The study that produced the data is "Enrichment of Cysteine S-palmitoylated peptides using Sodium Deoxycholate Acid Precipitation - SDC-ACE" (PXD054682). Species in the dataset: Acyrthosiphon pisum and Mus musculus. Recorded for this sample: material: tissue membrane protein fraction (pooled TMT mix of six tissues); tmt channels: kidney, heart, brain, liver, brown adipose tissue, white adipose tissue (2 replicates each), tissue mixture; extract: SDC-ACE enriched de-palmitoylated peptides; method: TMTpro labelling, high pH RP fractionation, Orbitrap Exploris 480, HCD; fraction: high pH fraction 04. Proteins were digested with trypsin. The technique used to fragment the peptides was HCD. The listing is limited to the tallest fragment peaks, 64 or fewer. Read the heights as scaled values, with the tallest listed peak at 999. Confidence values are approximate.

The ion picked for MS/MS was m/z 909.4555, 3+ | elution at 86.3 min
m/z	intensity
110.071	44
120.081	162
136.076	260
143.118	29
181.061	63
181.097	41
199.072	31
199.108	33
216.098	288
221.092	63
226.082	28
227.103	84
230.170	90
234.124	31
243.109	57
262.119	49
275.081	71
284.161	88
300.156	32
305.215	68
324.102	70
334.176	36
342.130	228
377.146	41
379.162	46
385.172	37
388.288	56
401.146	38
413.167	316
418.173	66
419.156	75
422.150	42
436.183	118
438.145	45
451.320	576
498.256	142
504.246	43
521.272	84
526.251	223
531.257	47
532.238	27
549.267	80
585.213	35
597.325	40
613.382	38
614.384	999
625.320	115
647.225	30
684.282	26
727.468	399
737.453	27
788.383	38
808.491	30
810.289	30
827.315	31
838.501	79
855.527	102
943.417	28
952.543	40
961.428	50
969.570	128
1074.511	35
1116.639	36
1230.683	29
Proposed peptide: SQYGLPEDAIVYC[+57.0215]NFNQLYK[+304.2071] (confidence 99%)
Modifications: carbamidomethylation on C13 and a TMTpro tag on K20
Monoisotopic mass: 2725.3382 Da
Precursor error: +2.4 ppm
Explained intensity: 84%
Bond coverage: 13 of 19
Peak identities: 451.320 is y1, 614.384 is y2, 727.468 is y3, 855.527 is y4, 969.570 is y5, 1116.639 is y6, 1230.683 is y7, 216.098 is b2, 379.162 is b3, 436.183 is b4, 549.267 is b5, 961.428 is b9, 1074.511 is b10, 838.501 is y4-NH3, 952.543 is y5-NH3, 199.072 is b2-NH3, 418.173 is b4-H2O, 419.156 is b4-NH3, 531.257 is b5-H2O, 532.238 is b5-NH3, 943.417 is b9-H2O, 521.272 is a5, 199.108 is int. PE-CO, 221.092 is int. YG, 227.103 is int. PE, 234.124 is int. NF-CO, 243.109 is int. NQ, 262.119 is int. NF, 275.081 is int. C[+57.0215]N, 300.156 is int. DAI, 324.102 is int. YC[+57.0215], 334.176 is int. YGL, 342.130 is int. PED, 413.167 is int. PEDA, 422.150 is int. C[+57.0215]NF, 438.145 is int. YC[+57.0215]N, 526.251 is int. PEDAI, 585.213 is int. YC[+57.0215]NF, 625.320 is int. PEDAIV, 120.081 is immonium F, 136.076 is immonium Y, 305.215 is whole tag